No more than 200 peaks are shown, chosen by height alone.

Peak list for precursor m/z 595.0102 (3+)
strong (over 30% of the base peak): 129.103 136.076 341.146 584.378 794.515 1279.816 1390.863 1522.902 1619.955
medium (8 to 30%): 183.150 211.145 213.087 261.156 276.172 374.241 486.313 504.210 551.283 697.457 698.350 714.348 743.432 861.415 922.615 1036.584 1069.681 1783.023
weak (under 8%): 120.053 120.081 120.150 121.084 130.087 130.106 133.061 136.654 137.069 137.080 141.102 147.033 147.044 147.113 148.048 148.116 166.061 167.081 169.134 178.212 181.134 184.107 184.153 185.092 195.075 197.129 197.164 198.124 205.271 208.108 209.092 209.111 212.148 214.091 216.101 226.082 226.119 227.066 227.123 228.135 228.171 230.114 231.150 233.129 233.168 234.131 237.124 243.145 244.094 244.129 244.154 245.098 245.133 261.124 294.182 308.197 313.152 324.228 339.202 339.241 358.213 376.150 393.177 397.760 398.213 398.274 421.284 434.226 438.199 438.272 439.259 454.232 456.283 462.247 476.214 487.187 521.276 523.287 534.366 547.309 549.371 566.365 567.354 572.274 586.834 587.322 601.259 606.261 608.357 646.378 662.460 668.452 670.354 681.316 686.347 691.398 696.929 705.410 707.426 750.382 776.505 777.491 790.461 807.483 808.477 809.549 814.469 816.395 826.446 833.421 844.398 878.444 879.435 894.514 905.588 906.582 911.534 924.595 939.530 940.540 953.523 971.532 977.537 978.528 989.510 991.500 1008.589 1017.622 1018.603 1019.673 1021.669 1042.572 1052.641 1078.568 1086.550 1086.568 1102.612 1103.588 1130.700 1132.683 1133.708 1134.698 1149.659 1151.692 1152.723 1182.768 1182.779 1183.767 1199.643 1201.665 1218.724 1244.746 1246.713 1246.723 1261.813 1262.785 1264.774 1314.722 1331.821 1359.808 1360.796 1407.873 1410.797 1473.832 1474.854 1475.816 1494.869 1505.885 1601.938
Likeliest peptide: YPDQPLFKPIPLLNK
Est. probability: 99%
Lower-ranked matches: none close
Mass error: +0.4 ppm | Cleavages seen: 13 of 14 | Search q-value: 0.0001 | Protein: Hydroxyacyl-coenzyme A dehydrogenase, mitochondrial (LOC113503789, A0A7E5WNH9) | Residues: 278-292 | Species: Trichoplusia ni | Measured neutral mass: 1782.009 Da | Residues the ladder does not order: P11-L12
Peak labels:
mz,ion
1619.955,y14
584.378,y5
794.515,y7
136.076,immonium Y
1279.816,y11
129.103,y1-H2O
341.146,PDQ internal
1522.902,y13
183.150,PL-CO internal
211.145,PL internal
261.156,y2
922.615,y8
698.350,PDQPLF internal
504.210,b4
1069.681,y9
374.241,y3
861.415,b7
551.283,PDQPL internal
276.172,FK internal
714.348,b6
1783.023,parent
697.457,y6
213.087,PD internal
324.228,IPL internal
989.510,b8
233.129,a2
358.213,PLF internal
1407.873,y12
147.113,y1
1199.643,b10
833.421,a7
567.354,y5-NH3
244.094,DQ internal
1262.785,y11-NH3
226.119,QP internal
438.272,PLLN internal
137.080,immonium Y 13C
1601.938,y14-H2O
244.129,y2-NH3
376.150,b3
397.760,y7²⁺
261.124,b2
777.491,y7-NH3
339.241,KPI internal
120.081,immonium F
1086.568,b9
438.199,PDQP internal
534.366,PIPLL internal
130.087,y1-NH3
212.148,PL internal 13C
421.284,PIPL internal
184.153,PL-CO internal 13C
1505.885,y13-NH3
601.259,b5
487.187,b4-NH3
243.145,y2-H2O
454.232,DQPL internal
130.106,y1-H2O 13C
476.214,a4
185.092,PD-CO internal
1183.767,y10 13C
339.202,QPL internal
1182.768,y10
308.197,PIP internal
228.135,LN internal
234.131,a2 13C
905.588,y8-NH3
214.091,PD internal 13C
227.123,QP internal 13C
245.133,y2-NH3 13C
216.101,DQ-CO internal
198.124,QP-CO internal
245.098,DQ internal 13C
121.084,immonium F 13C
148.116,y1 13C

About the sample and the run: Organisms in this study: Spodoptera frugiperda and Trichoplusia ni. Experimental condition: strain: High Five; material: cells; extract: tryptic peptides, high pH reversed-phase prefractionated; method: MaxQuant Andromeda peak list, HCD FTMS. Protease used: trypsin. Processing: isotope clusters collapsed and converted to charge 1; other peaks left as measured.